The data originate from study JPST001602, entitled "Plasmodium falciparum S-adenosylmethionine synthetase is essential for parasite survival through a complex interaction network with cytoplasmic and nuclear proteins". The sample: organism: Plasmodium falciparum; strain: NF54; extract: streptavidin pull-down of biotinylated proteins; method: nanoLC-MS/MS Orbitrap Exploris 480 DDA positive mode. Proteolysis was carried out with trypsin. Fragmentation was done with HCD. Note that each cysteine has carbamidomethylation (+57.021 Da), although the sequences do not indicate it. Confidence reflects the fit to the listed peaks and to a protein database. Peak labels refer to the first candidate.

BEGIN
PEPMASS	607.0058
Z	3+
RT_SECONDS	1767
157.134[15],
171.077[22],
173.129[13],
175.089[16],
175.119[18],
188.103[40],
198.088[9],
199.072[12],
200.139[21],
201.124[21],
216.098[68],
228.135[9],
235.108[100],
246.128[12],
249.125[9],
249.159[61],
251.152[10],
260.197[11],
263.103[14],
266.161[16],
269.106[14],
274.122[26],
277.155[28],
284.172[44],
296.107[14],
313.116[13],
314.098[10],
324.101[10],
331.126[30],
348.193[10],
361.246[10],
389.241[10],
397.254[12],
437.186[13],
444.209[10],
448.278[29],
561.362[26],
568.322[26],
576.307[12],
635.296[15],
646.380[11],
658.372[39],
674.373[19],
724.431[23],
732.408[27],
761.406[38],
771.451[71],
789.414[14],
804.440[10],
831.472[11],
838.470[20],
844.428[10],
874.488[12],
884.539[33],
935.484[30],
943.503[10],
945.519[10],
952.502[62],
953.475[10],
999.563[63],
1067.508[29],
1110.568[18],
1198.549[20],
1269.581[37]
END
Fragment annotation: 389.241 (y3 +IEK); 646.380 (y6 +GSI); 761.406 (y7 +N(deam)); 874.488 (y8 +L); 732.408 (b6); 831.472 (b7 +V); 945.519 (b8 +N)
Peptide matches:
- KQQLYAVNLN(deam)GSIIEK - 70%
Precursor neutral mass: 1817.996 Da